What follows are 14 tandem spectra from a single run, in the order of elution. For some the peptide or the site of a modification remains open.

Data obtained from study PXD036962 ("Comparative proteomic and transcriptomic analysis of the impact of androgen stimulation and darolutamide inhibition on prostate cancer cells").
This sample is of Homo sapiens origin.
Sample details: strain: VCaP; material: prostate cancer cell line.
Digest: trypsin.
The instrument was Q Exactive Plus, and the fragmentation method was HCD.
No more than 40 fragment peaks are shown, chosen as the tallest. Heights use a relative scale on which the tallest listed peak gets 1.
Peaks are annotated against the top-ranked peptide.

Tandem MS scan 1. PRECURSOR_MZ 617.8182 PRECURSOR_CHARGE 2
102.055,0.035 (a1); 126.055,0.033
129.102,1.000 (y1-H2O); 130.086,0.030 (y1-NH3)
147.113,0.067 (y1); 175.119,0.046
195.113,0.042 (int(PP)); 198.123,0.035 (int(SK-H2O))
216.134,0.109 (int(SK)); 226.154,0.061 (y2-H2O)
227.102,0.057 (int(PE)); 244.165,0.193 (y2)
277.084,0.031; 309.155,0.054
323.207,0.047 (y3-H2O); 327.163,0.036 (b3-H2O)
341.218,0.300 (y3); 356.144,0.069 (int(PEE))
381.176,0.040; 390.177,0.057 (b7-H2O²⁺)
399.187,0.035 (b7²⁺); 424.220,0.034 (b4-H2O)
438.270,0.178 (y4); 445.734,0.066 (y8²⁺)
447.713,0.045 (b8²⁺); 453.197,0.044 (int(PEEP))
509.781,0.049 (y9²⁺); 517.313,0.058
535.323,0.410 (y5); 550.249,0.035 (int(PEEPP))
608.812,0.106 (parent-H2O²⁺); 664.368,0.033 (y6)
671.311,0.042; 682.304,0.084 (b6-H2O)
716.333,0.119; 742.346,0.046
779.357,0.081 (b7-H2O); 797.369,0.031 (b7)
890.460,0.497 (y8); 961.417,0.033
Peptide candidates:
1) ESKPEEPPPPK	very high, 99%
Source protein: Menin (MEN1, O00255) | Species: Homo sapiens | Precursor neutral mass: 1233.622 Da

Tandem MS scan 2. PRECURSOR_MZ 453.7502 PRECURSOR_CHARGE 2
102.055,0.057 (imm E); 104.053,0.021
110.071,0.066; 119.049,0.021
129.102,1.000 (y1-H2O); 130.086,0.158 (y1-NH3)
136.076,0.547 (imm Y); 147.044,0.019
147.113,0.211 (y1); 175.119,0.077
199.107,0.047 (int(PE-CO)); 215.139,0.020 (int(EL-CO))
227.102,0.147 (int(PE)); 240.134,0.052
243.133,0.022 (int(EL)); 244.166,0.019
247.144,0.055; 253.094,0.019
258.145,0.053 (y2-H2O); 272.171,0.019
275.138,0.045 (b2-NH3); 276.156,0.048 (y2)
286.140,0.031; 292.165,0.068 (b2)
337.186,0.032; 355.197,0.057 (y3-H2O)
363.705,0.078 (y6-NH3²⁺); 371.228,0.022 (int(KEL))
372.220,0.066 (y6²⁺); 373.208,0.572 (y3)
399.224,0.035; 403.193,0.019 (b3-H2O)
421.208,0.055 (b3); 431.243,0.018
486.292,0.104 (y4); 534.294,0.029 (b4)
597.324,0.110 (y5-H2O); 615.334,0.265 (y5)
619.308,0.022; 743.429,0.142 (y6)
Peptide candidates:
1) YKELPEK	very high, 99%
Source protein: Nucleolar transcription factor 1 (UBTF, P17480) | Species: Homo sapiens | Precursor neutral mass: 905.486 Da

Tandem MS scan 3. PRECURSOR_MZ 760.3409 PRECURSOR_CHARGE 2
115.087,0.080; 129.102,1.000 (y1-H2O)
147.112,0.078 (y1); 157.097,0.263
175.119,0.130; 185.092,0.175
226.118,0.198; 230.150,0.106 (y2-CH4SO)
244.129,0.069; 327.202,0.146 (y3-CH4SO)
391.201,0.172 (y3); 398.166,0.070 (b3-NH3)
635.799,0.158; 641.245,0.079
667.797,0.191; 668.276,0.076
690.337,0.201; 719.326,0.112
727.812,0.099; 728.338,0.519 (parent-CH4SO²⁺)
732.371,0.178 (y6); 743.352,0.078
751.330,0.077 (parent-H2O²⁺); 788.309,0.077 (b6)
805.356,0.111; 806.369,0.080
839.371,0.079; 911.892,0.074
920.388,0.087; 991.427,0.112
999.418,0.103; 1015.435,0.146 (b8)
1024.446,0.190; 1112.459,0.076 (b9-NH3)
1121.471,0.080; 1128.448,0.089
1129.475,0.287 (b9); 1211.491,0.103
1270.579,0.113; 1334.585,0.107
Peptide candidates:
1) EREDEELNNPM[Oxidation]K	high, 90%
Source protein: Splicing factor YJU2 (YJU2, Q9BW85) | Species: Homo sapiens | Precursor neutral mass: 1518.667 Da

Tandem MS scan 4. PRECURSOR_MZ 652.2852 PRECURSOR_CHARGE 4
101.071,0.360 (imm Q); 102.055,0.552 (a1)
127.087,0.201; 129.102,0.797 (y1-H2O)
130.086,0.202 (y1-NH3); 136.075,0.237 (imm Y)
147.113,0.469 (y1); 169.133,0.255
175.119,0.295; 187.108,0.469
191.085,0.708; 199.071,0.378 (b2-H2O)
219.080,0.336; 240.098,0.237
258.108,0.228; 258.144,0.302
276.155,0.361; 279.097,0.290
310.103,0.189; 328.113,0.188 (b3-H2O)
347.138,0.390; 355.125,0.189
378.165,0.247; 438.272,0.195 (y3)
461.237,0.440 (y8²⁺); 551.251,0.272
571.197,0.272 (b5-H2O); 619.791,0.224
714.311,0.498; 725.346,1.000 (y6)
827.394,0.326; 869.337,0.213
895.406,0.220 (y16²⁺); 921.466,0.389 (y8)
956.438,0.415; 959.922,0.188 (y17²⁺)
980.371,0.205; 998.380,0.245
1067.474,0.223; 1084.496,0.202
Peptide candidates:
1) ESEQDVEDSQNHTGEPVGDDYKK	high, 90%
Source protein: Uncharacterized protein FAM241A (FAM241A, Q8N8J7) | Species: Homo sapiens | Precursor neutral mass: 2605.112 Da
Another precursor seems to contribute: M[Oxidation]AQELYM[Oxidation]EQK [z=2] - b2 219.080, b3 347.138, y4 551.251, y5 714.311, y6 827.394, y7 956.438, y8 1084.496

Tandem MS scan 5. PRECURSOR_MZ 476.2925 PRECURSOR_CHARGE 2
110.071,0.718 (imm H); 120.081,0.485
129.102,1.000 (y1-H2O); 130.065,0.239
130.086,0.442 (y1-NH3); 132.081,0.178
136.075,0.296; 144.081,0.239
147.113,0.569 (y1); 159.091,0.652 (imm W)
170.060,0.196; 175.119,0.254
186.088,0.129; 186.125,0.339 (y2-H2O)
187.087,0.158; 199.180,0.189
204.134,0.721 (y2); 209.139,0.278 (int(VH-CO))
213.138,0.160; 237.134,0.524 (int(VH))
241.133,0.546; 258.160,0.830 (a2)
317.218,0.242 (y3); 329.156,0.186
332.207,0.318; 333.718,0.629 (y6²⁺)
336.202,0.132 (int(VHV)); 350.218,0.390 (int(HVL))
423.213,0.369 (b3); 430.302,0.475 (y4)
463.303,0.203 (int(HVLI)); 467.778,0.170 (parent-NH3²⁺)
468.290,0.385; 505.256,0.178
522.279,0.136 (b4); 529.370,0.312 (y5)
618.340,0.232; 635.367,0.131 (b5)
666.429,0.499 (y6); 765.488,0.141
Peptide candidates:
1) WVHVLIGK	very high, 99%
Source protein: N-acylethanolamine-hydrolyzing acid amidase (NAAA, Q02083) | Species: Homo sapiens | Precursor neutral mass: 950.570 Da

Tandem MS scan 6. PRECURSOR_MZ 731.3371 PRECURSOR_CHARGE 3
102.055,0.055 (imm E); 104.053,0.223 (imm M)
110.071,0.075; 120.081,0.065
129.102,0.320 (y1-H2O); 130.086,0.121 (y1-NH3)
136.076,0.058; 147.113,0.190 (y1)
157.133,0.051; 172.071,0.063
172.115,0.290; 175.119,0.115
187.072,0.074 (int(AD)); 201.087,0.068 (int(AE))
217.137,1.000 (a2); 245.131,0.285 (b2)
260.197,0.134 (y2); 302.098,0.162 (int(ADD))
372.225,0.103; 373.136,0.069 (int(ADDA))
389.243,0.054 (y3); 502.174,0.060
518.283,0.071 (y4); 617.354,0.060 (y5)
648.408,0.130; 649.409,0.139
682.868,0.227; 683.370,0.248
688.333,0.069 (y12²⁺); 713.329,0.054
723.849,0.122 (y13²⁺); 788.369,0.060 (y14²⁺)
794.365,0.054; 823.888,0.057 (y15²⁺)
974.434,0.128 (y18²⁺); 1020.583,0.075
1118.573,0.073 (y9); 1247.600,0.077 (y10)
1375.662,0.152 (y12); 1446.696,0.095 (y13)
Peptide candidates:
1) MLADDAEAGAEDEKEVEELK	very high, 99%
Source protein: Zinc finger CCCH domain-containing protein 4 (ZC3H4, Q9UPT8) | Species: Homo sapiens | Precursor neutral mass: 2190.989 Da

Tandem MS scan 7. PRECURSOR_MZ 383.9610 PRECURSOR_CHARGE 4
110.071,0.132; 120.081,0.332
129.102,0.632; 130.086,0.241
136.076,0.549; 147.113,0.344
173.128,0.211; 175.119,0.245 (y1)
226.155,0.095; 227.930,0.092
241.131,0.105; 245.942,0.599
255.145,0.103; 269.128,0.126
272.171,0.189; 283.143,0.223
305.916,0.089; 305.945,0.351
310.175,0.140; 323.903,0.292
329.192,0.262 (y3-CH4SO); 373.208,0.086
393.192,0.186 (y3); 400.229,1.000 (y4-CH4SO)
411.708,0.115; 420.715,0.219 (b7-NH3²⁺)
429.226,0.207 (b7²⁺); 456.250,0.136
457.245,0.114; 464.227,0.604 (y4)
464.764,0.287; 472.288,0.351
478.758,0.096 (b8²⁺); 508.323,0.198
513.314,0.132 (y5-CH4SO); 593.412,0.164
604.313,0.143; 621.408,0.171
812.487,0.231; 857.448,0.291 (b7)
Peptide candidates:
1) KREELSNVLAAM[Oxidation]R	high, 90%
Source protein: Large ribosomal subunit protein eL36 (RPL36, Q9Y3U8) | Species: Homo sapiens | Precursor neutral mass: 1531.815 Da

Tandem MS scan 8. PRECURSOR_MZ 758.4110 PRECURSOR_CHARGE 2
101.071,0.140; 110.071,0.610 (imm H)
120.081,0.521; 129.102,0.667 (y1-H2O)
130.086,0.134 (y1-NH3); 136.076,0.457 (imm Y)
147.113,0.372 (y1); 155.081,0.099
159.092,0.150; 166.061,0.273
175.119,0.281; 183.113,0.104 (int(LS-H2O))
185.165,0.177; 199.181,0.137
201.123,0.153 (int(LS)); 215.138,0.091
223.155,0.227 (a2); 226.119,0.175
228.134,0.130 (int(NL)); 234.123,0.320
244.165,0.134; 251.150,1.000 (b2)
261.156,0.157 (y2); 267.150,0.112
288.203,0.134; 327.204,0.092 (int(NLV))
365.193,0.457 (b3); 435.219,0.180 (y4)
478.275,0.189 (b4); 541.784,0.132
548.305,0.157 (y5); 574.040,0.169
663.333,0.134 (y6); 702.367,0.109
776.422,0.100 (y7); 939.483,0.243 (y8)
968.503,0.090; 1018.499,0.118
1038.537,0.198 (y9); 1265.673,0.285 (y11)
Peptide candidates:
1) LHNLVYLDLSSNK	very high, 99%
Precursor neutral mass: 1514.807 Da

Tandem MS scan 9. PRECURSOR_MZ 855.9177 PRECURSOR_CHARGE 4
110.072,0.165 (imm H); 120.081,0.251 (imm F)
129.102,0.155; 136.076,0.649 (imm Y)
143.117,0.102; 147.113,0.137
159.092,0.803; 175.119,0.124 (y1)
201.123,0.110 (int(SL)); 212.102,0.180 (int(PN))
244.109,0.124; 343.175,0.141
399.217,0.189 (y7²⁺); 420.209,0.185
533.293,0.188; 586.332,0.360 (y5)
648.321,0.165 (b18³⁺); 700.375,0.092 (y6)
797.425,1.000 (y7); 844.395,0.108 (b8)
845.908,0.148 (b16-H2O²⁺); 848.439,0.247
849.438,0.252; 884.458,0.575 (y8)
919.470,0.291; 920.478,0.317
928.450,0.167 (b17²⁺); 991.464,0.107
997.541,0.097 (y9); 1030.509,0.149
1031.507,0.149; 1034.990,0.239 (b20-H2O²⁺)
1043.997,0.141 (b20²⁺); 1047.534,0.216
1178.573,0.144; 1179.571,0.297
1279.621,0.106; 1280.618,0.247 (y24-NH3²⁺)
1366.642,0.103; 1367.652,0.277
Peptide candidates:
1) NSFAHSLSPTLEHSSLFSGSYSSLSPNPLNSR	high, 90%
Source protein: Baculoviral IAP repeat-containing protein 2 (BIRC2, Q13490) | Species: Homo sapiens | Precursor neutral mass: 3419.642 Da

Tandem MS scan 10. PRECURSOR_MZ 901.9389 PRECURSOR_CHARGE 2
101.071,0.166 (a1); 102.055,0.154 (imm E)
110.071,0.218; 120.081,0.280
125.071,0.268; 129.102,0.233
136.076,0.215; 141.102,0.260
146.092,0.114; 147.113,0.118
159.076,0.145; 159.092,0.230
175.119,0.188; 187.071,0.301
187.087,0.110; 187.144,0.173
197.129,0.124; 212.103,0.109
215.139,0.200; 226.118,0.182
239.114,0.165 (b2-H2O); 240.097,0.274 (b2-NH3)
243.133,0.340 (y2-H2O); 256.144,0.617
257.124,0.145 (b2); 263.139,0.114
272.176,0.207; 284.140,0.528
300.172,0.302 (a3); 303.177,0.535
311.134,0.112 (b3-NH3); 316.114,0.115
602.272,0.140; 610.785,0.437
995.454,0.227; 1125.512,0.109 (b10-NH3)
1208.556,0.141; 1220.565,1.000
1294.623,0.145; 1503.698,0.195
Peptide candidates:
1) QQADEEKLAETLEGEL	low, 60%
Precursor neutral mass: 1801.863 Da

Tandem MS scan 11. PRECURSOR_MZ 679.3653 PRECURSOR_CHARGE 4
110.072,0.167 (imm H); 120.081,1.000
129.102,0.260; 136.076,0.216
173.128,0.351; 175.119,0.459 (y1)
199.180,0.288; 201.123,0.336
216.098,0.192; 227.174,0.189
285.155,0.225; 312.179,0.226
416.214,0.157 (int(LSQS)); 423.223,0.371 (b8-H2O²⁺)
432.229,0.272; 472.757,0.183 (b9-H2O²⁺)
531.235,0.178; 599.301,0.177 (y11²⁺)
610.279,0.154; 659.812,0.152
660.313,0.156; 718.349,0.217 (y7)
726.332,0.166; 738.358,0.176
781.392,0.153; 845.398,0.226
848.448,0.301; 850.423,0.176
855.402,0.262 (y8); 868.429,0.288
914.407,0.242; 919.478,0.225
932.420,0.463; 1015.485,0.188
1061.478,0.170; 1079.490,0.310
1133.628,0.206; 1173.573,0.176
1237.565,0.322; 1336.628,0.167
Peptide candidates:
1) GRPHLSQSVVETLLTQLHSAQDAAR	low, 60%
Precursor neutral mass: 2713.432 Da

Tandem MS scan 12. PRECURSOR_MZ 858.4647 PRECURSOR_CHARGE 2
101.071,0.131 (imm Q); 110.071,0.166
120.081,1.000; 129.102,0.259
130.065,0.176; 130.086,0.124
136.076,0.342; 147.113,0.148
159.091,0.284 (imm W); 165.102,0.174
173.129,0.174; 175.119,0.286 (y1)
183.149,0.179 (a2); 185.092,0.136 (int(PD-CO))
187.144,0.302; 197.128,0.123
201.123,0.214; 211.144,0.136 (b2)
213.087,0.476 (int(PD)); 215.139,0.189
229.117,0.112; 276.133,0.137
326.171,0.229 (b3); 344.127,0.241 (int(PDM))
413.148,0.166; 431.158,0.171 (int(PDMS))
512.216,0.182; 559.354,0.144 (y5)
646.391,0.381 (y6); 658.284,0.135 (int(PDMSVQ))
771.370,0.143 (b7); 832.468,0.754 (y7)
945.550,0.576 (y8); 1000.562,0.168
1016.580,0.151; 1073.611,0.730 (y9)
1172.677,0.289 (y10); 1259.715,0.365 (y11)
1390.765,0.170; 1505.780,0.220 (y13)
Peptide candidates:
1) IPDMSVQLWSSALLR	very high, 99%
Source protein: MAU2 chromatid cohesion factor homolog (MAU2, Q9Y6X3) | Species: Homo sapiens | Precursor neutral mass: 1714.915 Da

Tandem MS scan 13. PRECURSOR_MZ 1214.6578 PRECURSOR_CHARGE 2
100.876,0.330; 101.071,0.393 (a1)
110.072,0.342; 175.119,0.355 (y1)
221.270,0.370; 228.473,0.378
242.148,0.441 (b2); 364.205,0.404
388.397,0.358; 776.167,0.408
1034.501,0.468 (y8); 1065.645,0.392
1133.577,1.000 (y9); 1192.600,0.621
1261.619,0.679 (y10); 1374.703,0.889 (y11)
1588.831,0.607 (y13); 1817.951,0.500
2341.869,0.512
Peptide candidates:
1) QIAAQTNLTLLQVNNWFINAR	high, 90%
Precursor neutral mass: 2427.301 Da

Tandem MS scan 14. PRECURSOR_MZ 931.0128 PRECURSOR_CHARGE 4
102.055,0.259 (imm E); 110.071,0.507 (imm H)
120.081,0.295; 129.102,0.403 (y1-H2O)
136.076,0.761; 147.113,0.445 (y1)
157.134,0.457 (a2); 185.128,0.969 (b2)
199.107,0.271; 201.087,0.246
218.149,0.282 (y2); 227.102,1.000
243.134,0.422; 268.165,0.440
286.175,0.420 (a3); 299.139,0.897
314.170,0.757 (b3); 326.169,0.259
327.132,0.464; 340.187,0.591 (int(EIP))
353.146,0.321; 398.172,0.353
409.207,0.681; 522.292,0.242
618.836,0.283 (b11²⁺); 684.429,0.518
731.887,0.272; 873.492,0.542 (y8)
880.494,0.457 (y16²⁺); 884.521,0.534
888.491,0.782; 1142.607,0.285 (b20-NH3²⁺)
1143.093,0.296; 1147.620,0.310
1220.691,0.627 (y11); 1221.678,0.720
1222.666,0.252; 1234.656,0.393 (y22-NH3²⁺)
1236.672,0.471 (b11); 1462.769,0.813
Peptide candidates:
1) IAELEM[Oxidation]GLLHLQQNIEIPEISLPIHPMITNVAK	high, 85%
2) IAELEMGLLHLQQNIEIPEISLPIHPM[Oxidation]ITNVAK	very low, 5%
These differ only in where the modification sits.
Source protein: Cytoplasmic dynein 1 heavy chain 1 (DYNC1H1, Q14204) | Species: Homo sapiens | Precursor neutral mass: 3720.022 Da